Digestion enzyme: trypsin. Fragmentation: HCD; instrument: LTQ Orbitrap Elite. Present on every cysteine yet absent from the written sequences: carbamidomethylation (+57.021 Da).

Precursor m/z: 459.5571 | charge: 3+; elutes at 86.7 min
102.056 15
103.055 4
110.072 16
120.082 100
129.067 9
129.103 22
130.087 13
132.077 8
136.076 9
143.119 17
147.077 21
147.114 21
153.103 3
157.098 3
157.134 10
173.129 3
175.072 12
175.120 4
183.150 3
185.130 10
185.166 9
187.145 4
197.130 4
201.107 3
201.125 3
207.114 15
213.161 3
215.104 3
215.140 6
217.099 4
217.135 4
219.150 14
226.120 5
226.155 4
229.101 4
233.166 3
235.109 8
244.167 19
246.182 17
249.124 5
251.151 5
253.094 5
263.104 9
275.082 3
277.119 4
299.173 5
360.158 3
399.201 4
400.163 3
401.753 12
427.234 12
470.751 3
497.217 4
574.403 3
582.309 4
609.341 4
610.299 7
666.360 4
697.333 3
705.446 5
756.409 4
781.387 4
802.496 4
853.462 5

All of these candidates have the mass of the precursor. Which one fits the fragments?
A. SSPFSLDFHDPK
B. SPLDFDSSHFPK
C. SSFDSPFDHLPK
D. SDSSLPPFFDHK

Choose C, SSFDSPFDHLPK. Ion matches (b and y): 3 for A, 2 for B, 8 for C and 2 for D.

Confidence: 99%
Peak identities: 110.07 imm H, 120.08 imm F, 129.10 y1-H2O+, 130.09 y1-NH3+, 147.08 a2+, 147.11 y1+, 175.07 b2+, 207.11 internal-SF-CO, 217.10 internal-SF-H2O, 226.16 y2-H2O+, 235.11 internal-SF, 244.17 y2+, 251.15 internal-HL, 253.09 internal-DH, 263.10 internal-FD, 360.16 internal-PFD, 400.16 internal-FDH, 427.23 y7++, 470.75 y8++, 497.22 internal-PFDH, 609.34 y5+, 610.30 internal-PFDHL, 756.41 y6+, 853.46 y7+